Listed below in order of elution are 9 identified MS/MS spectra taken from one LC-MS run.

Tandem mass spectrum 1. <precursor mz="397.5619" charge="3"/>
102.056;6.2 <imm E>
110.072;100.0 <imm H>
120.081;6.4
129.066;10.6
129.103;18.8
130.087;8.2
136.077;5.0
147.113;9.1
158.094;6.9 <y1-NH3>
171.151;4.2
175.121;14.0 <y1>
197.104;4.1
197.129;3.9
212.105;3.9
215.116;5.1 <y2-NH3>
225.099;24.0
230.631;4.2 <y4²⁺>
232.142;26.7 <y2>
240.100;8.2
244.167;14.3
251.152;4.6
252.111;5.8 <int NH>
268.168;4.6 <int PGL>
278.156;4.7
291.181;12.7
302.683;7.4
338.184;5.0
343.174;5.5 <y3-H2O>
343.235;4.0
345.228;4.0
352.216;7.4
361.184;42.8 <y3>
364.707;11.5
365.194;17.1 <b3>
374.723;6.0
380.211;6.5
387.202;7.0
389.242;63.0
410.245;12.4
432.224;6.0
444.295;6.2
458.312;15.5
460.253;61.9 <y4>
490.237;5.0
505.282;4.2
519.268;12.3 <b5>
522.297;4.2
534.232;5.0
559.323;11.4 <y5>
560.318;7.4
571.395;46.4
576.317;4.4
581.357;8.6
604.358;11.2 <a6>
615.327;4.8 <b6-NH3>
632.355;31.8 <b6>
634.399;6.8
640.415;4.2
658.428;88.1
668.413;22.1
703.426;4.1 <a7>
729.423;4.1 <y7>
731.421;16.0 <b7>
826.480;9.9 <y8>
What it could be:
#1 LNHPGLVVEGR (confidence 99%)
Share of listed intensity explained: 44%
Cleavages seen: 8 of 10
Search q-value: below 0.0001
From protein: Uncharacterized protein (DVU_1045, Q72D84)
Probably mixed in: HSILLGR, charge 2, m/z 398.25; its peaks: b2 225.099, b3 338.184, y3 345.228, y4 458.312, y5 571.395, y6 658.428

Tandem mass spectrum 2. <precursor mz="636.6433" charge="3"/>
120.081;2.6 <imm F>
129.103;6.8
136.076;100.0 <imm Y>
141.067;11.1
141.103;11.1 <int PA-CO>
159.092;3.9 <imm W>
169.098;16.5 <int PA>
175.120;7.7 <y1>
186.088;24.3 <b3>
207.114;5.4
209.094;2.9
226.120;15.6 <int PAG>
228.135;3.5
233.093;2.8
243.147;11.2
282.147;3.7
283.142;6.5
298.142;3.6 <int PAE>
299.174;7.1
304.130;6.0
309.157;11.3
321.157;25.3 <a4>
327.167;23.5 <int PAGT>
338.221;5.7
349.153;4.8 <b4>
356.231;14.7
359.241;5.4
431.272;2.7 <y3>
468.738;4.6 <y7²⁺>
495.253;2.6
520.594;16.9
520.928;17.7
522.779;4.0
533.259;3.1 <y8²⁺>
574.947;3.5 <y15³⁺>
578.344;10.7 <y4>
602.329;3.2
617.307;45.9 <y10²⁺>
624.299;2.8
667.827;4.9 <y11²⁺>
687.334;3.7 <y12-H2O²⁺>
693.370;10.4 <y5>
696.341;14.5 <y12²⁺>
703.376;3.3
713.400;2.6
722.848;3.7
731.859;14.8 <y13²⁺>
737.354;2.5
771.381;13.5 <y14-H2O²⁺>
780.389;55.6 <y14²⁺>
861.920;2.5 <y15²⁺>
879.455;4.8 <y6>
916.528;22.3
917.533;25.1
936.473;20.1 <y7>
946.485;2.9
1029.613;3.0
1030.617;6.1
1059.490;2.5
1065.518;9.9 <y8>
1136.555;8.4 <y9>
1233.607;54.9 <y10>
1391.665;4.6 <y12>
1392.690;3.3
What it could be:
#1 GGAYPAGTPAEGWDFQKR (confidence 99%)
Share of listed intensity explained: 70%
Cleavages seen: 14 of 17
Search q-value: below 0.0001
From protein: FMN-dependent NADH:quinone oxidoreductase (azoR, Q728Q5)

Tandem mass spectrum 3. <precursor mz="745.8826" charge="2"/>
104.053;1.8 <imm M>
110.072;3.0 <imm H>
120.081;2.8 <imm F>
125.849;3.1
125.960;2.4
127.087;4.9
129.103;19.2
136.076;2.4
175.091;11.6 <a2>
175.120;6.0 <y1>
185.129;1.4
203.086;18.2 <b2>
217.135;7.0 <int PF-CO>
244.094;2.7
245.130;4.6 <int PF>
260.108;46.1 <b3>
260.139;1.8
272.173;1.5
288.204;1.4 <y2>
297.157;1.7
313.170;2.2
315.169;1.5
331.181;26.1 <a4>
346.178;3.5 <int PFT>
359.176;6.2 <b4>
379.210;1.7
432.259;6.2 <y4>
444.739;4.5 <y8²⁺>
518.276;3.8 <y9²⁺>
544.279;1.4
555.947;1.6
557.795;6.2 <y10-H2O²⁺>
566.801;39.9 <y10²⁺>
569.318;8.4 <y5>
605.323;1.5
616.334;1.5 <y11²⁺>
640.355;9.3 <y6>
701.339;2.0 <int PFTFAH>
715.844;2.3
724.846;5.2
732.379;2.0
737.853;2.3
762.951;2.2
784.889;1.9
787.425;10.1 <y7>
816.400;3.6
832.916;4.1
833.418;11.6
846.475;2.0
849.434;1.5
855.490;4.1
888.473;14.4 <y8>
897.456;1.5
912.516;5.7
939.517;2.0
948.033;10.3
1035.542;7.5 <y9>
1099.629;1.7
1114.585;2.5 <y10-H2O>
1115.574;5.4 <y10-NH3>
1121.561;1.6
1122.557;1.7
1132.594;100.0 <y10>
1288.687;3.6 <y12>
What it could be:
#1 AMGVPFTFAHGSIR (confidence 90%)
Share of listed intensity explained: 75%
Cleavages seen: 11 of 13
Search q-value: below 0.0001
From protein: Cysteine desulfurase (DVU_0664, Q72EB4)

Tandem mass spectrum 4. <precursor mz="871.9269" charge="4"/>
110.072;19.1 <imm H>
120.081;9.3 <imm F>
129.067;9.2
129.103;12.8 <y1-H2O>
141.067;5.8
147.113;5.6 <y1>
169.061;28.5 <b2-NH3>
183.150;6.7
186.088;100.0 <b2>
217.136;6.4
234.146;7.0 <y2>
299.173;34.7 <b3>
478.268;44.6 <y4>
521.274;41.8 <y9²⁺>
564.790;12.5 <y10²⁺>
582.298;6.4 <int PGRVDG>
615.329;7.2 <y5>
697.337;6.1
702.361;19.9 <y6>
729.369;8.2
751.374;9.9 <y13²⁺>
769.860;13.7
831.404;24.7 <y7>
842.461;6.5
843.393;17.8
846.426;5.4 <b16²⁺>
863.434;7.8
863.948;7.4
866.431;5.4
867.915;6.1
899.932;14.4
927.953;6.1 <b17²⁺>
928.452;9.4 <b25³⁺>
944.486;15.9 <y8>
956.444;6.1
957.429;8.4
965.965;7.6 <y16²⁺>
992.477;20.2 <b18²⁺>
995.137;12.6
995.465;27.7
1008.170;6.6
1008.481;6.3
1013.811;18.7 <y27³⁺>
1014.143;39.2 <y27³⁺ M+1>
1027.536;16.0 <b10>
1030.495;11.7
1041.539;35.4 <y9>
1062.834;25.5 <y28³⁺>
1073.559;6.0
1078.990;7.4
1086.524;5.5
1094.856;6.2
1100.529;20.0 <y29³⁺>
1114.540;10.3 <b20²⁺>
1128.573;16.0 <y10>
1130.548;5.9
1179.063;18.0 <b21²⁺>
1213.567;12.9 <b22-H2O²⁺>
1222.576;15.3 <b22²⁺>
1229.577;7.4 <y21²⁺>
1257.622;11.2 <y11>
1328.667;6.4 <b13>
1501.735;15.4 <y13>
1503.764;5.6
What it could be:
#1 GQLFGPGRVDGPFPEHYEPFESPLESHPFSK (confidence 99%)
Share of listed intensity explained: 75%
Cleavages seen: 19 of 30
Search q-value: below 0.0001
From protein: Formate dehydrogenase, alpha subunit, selenocysteine-containing (fdnG-2, Q728X0)

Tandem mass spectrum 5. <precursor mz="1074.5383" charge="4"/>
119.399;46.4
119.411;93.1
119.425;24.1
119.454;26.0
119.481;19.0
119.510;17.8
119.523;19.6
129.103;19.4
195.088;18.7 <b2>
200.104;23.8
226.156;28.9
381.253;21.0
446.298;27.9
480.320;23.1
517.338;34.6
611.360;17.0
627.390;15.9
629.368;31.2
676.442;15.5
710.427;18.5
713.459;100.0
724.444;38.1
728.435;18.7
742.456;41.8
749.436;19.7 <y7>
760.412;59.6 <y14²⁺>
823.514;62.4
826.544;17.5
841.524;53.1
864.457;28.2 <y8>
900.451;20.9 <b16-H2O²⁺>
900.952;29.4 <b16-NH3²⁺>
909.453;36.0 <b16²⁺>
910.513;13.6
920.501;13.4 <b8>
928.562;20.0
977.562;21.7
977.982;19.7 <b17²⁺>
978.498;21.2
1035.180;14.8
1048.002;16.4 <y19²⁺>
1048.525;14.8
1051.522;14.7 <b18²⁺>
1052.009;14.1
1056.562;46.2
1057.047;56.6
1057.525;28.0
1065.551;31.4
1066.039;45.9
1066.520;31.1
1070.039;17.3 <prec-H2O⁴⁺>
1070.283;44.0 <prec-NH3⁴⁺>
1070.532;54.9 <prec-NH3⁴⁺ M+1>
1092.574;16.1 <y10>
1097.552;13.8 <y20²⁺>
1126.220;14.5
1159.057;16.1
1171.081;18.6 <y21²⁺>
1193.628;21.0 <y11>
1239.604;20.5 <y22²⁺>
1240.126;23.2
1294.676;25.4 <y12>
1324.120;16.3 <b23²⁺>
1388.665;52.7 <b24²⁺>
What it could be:
#1 GHDLIDRLPMQQGDQLHFVDTTEEPKTTDIDAFTAAIR (confidence 90%)
Share of listed intensity explained: 31%
Cleavages seen: 13 of 37
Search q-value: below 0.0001
From protein: Alcohol dehydrogenase, iron-containing (DVU_0353, Q72F61)

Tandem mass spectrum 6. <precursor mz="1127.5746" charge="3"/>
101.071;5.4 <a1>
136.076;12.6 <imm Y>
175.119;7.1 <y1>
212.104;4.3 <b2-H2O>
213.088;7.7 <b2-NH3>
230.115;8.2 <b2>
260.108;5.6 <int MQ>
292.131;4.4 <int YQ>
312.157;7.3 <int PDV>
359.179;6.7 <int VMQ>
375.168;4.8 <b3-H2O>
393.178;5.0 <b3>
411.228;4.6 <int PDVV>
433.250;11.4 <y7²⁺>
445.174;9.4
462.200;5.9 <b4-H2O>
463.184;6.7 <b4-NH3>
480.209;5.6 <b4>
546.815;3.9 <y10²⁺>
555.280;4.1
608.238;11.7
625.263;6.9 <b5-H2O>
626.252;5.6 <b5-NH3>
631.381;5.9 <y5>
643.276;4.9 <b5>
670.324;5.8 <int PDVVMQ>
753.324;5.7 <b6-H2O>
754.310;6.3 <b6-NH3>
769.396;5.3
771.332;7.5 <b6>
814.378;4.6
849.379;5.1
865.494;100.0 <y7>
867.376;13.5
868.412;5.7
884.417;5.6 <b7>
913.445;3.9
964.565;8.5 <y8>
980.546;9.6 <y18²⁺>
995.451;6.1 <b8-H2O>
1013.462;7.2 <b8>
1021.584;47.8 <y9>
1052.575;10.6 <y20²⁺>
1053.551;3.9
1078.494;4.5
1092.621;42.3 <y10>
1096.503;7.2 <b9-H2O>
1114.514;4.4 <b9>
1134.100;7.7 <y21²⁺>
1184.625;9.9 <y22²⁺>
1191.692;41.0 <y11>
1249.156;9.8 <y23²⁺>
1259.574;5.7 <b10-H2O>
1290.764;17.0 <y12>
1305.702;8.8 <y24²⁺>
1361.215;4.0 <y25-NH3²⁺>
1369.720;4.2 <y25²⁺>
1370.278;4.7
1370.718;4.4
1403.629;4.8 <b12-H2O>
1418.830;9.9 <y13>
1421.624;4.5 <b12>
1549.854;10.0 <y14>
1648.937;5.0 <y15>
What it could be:
#1 QTYSYQLETYGSPDVVMQVVAGVPHTEILR (confidence 99%)
Share of listed intensity explained: 87%
Cleavages seen: 21 of 29
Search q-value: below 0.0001
From protein: Universal stress protein family (DVU_0261, Q72FF3)

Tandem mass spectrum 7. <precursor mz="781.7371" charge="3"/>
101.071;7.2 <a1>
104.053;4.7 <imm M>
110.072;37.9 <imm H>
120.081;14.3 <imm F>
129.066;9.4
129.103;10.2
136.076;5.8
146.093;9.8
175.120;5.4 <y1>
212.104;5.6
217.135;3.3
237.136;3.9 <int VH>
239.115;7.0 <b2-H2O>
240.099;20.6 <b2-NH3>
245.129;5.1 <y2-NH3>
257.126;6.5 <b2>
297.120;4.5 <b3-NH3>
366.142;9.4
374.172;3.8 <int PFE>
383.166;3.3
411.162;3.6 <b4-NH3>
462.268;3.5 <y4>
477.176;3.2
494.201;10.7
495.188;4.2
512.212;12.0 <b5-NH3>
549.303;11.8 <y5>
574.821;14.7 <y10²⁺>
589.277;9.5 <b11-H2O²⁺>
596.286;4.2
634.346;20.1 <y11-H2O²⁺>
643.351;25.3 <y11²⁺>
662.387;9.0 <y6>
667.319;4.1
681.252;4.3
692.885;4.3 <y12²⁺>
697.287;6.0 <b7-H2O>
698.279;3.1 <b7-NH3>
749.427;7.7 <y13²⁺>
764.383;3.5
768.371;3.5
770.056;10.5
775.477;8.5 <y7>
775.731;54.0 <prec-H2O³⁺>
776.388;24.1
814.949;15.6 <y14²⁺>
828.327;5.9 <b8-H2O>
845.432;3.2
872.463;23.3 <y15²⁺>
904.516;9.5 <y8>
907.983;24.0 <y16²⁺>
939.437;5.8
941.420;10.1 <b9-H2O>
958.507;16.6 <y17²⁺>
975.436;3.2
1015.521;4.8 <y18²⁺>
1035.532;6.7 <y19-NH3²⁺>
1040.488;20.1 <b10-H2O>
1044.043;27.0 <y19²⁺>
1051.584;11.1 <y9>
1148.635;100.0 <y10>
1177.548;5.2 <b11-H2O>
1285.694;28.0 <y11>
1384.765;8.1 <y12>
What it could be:
#1 QQGNTADMLVHPFELLSSISR (confidence 99%)
Share of listed intensity explained: 82%
Cleavages seen: 17 of 20
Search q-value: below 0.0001
From protein: Fumarylacetoacetate hydrolase family protein (DVU_0875, Q72DQ4)

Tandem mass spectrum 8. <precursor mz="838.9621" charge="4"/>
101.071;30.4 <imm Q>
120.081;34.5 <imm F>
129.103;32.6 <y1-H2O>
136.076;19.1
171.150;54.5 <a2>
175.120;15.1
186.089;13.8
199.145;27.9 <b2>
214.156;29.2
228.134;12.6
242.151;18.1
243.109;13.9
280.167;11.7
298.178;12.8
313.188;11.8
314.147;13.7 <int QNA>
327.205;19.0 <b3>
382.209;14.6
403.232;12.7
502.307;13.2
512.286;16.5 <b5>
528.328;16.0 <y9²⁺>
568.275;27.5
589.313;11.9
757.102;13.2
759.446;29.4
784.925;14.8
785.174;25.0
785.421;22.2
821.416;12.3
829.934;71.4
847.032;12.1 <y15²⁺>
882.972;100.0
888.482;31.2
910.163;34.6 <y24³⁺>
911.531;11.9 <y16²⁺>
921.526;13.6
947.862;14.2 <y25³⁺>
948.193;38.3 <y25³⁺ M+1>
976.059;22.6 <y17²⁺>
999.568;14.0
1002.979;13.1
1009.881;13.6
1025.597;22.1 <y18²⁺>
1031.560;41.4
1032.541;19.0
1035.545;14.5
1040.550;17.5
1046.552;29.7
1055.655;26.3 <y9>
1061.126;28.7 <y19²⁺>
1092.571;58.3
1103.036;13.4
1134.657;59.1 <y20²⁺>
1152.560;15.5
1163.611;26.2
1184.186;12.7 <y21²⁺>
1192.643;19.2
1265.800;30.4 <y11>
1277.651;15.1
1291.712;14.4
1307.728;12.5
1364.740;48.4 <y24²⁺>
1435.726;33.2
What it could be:
#1 VVQNAIDDMVFAVEEGKEIPLPKIVITEQK (confidence 90%)
Share of listed intensity explained: 39%
Cleavages seen: 13 of 29
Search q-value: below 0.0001
From protein: F420-dependent methylenetetrahydromethanopterin dehydrogenase (mtd, Q6M099)
Probably mixed in: QIASNAGFEGSIVVER, charge 2, m/z 838.94; its peaks: y1 175.120, b2 242.151, b3 313.188, y3 403.232, y7 759.446, y8 888.482, y10 1092.571, y11 1163.611, y12 1277.651, y14 1435.726

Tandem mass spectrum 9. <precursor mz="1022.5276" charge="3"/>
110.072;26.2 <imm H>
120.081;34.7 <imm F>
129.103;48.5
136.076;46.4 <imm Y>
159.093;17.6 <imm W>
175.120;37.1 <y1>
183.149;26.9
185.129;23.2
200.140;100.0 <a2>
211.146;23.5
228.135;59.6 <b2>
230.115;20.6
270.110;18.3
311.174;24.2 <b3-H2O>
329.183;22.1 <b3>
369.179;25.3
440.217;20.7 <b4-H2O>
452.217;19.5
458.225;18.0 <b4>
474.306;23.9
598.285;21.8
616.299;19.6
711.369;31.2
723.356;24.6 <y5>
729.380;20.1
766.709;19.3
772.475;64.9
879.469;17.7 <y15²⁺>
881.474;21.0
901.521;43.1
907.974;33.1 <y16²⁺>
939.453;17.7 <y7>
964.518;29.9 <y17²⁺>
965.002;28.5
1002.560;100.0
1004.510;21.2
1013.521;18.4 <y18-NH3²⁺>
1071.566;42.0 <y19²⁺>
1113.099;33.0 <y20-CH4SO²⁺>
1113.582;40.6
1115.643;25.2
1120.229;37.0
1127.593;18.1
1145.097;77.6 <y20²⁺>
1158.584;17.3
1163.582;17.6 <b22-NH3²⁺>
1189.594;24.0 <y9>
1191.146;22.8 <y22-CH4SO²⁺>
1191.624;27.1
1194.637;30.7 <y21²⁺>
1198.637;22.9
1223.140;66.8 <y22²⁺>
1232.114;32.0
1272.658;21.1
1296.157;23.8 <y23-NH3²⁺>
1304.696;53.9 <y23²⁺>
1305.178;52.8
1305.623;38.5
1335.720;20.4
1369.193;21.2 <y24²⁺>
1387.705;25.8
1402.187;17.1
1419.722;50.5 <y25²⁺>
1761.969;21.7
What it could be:
#1 NITEYGVFVDLGGLDGLLHITDM[Oxidation]SWKR (confidence 99%)
Share of listed intensity explained: 49%
Cleavages seen: 14 of 26
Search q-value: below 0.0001
From protein: Small ribosomal subunit protein bS1 (rpsA, Q726F8)

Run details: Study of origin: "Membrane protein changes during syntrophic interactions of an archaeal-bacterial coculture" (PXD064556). The study covers Nitratidesulfovibrio vulgaris str. Hildenborough and Methanococcus maripaludis S2. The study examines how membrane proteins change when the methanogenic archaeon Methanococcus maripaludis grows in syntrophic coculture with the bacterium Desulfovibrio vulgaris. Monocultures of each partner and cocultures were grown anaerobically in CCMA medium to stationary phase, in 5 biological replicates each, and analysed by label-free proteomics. Protein cleavage by trypsin. The instrument was Orbitrap Exploris 480, and the fragmentation method was HCD.